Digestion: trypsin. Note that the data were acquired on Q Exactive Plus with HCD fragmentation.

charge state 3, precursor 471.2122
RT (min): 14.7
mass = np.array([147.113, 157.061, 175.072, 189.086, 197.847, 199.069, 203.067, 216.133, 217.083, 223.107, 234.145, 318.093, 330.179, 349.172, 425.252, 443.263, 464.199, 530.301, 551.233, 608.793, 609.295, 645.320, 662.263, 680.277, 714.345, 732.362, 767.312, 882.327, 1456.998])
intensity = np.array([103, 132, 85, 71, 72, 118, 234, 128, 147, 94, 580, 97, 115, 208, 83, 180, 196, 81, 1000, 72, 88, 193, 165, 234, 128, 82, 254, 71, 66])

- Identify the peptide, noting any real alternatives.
  K[GG]SLSDSESDDSK, 0.99

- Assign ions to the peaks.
  551.233 = y5+; 234.145 = y2+; 767.312 = y7+; 680.277 = y6+; 203.067 = internal-SD; 349.172 = y3+; 464.199 = y4+; 645.320 = b5+; 443.263 = b3+; 662.263 = y6-H2O+; 217.083 = internal-SE; 216.133 = y2-H2O+; 714.345 = b6-H2O+; 330.179 = b2+; 147.113 = y1+; 318.093 = internal-SDD; 175.072 = internal-SD-CO; 425.252 = b3-H2O+; 732.362 = b6+; 530.301 = b4+; 189.086 = internal-SE-CO; 882.327 = y8+

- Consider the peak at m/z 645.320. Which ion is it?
  m/z 645.320 = b5+; the first 5 residues (KSLSD), charge 1+.

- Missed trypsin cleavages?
  No missed cleavages.

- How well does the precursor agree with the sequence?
  The expected m/z is 471.2110, making the error +2.6 ppm.

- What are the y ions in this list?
  y1, y2, y3, y4, y5, y6, y7 and y8.